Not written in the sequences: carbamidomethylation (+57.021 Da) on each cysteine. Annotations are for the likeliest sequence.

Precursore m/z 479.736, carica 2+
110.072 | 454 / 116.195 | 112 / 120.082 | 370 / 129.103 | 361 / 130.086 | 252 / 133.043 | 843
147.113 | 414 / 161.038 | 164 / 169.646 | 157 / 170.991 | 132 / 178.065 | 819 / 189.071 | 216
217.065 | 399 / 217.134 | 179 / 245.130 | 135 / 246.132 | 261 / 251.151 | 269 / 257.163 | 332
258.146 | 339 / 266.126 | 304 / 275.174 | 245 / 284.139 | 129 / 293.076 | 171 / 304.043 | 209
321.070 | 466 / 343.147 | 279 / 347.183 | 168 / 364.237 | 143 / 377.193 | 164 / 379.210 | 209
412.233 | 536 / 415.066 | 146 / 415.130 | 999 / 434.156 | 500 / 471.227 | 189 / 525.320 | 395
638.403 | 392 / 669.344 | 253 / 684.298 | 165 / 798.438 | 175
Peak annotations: immonium H = 110.072, y1-H2O = 129.103, y1-NH3 = 130.086, a1 = 133.043, y1 = 147.113, int(LH) = 251.151, y2-H2O = 257.163, y2-NH3 = 258.146, int(HQ) = 266.126, y2 = 275.174, a2 = 293.076, b2 = 321.070, int(LLH) = 364.237, int(LHQ) = 379.210, y3 = 412.233, b3 = 434.156, precursor-NH3²⁺ = 471.227, y4 = 525.320, y5 = 638.403, b5 = 684.298, y6 = 798.438
Candidate: CCLLHQK
Estimated confidence: firm
Could also be: none found
PTMs: only the fixed ones
Calculated monoisotopic mass: 957.4524 Da
Matched intensity: 57%
Protein: Rab3 GTPase-activating protein catalytic subunit (RAB3GAP1, Q15042)
Taxon: Homo sapiens
Stretches of unproven order: none

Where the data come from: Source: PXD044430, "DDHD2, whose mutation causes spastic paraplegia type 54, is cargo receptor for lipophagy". Source species: Homo sapiens. Sample details: strain: 293T; material: cell lysate; genotype: FLAG-DDHD2 overexpression; treatment: oleic acid; extract: anti-FLAG immunoprecipitation. Digestion of the proteins employed trypsin. Fragmentation by HCD; spectra measured on Orbitrap Fusion Lumos.